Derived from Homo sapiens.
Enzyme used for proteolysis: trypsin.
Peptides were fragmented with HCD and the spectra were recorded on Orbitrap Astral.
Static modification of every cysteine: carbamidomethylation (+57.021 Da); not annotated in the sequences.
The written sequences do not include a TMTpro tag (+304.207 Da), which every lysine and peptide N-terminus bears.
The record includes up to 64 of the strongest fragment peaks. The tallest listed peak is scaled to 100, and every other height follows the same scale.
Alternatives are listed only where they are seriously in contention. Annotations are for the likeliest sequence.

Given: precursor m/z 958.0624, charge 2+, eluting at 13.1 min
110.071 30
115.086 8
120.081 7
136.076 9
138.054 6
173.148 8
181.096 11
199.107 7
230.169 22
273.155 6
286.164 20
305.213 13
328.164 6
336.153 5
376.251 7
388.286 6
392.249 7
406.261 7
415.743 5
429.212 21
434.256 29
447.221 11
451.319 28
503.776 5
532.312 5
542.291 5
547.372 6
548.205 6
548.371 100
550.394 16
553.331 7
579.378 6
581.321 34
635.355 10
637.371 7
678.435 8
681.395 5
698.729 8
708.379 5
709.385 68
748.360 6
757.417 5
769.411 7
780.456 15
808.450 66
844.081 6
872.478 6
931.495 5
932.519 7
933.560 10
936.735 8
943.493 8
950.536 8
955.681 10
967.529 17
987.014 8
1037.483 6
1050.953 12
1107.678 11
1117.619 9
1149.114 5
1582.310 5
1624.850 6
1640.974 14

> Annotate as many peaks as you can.
451.319: y1 +K
548.371: y2 +P
1107.678: y7
434.256: b1 +E
581.321: b2 +F
709.385: b3 +Q
808.450: b4 +V
406.261: a1
553.331: a2
780.456: a4
181.096: int PT-H2O
199.107: int PT
447.221: int PTFT
120.081: imm. F
305.213: tag ion

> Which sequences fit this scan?
EFQVPTFTIPK
Confidence: almost certain, 99%

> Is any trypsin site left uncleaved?
Count: 0.